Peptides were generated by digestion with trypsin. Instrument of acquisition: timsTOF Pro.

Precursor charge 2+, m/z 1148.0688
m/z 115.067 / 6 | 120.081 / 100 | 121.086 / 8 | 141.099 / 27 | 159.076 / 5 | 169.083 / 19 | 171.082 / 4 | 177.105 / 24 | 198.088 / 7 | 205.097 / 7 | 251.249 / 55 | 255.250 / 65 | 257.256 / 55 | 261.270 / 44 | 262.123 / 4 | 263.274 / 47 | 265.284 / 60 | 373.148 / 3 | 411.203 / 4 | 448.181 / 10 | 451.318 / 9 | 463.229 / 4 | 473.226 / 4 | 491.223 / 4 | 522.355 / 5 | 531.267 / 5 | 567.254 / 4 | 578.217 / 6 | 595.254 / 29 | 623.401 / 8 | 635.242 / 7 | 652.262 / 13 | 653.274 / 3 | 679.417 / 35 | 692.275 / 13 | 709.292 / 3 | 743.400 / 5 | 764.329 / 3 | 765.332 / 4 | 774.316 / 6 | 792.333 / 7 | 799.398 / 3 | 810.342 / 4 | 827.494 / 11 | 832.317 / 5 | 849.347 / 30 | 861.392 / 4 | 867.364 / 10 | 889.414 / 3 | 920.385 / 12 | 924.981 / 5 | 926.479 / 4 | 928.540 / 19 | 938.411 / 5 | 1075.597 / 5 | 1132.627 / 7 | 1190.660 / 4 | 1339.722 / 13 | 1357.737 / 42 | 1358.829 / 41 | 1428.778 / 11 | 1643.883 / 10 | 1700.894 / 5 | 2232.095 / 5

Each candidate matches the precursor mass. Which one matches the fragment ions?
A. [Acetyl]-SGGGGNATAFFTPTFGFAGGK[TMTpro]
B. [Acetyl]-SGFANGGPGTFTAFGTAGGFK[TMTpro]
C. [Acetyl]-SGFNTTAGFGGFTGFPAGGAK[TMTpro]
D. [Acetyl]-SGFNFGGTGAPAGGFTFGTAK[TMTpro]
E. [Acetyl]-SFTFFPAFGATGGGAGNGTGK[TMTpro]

The answer is D.

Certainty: 0.99
Explained peaks:
451.318	y1
522.355	y2
623.401	y3
827.494	y5
928.540	y6
1075.597	y7
1132.627	y8
1357.737	y11
1428.778	y12
743.400	y13^2+
1643.883	y15
1700.894	y16
448.181	b4
595.254	b5
652.262	b6
709.292	b7
810.342	b8
867.364	b9
938.411	b10
1339.722	y11-H2O
578.217	b5-NH3
635.242	b6-NH3
692.275	b7-NH3
792.333	b8-H2O
849.347	b9-H2O
920.385	b10-H2O
159.076	a2
567.254	a5
205.097	int. GF
120.081	F immonium
121.086	F immonium isotope